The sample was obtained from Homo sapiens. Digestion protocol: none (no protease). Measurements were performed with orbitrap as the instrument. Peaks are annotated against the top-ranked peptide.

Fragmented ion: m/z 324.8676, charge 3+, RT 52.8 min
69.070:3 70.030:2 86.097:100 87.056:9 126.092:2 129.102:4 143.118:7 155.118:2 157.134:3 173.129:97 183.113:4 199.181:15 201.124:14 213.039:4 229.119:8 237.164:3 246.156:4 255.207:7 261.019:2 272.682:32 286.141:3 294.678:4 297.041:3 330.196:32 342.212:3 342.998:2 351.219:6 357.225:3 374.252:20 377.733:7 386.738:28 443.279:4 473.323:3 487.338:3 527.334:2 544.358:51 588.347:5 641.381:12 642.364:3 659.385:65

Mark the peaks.
* 86.097 = L/I immonium
* 173.129 = a2
* 183.113 = b2-H2O
* 201.124 = b2
* 229.119 = int. ID
* 246.156 = y2
* 272.682 = y5++
* 286.141 = int. IDG
* 330.196 = y6++
* 357.225 = y3-NH3
* 374.252 = y3
* 377.733 = y7-H2O++
* 386.738 = y7++
* 443.279 = y8++
* 487.338 = y4
* 527.334 = y5-NH3
* 544.358 = y5
* 642.364 = y6-NH3
* 659.385 = y6

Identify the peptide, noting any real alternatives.
* SLIDGIKRA (prob. 99%)

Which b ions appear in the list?
b2.

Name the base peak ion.
The signal at m/z 86.097 corresponds to L/I immonium, namely the immonium ion of leucine or isoleucine.